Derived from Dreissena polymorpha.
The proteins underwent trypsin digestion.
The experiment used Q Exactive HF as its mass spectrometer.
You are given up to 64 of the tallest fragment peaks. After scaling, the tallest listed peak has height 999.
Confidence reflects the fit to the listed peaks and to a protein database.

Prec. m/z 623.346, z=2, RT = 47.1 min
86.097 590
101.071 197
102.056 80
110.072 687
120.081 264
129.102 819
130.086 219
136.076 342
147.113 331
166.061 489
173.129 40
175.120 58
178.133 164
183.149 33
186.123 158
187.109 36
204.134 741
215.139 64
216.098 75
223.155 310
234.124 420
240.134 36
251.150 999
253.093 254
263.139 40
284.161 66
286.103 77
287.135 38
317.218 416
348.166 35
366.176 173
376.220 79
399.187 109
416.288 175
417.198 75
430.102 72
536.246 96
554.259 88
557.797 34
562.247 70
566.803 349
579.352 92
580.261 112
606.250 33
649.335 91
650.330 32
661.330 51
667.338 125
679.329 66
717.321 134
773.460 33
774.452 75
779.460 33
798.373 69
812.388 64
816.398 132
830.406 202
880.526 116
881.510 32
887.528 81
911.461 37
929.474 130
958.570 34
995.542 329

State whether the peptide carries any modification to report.
The answer is no.

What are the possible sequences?
LHDTSIYVLGK (confident, 99%)

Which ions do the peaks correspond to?
86.097,Imm-L/I
110.072,Imm-H
129.102,y1-H2O+
130.086,y1-NH3+
136.076,Imm-Y
147.113,y1+
186.123,y2-H2O+
187.109,y2-NH3+
204.134,y2+
223.155,a2+
251.150,b2+
253.093,internal HD
263.139,internal YV
317.218,y3+
348.166,b3-H2O+
366.176,b3+
376.220,internal IYV
416.288,y4+
417.198,internal DTSI
536.246,b5-H2O+
554.259,b5+
557.797,y10-H2O++
566.803,y10++
579.352,y5+
649.335,b6-H2O+
667.338,b6+
779.460,y7+
812.388,b7-H2O+
830.406,b7+
911.461,b8-H2O+
929.474,b8+
995.542,y9+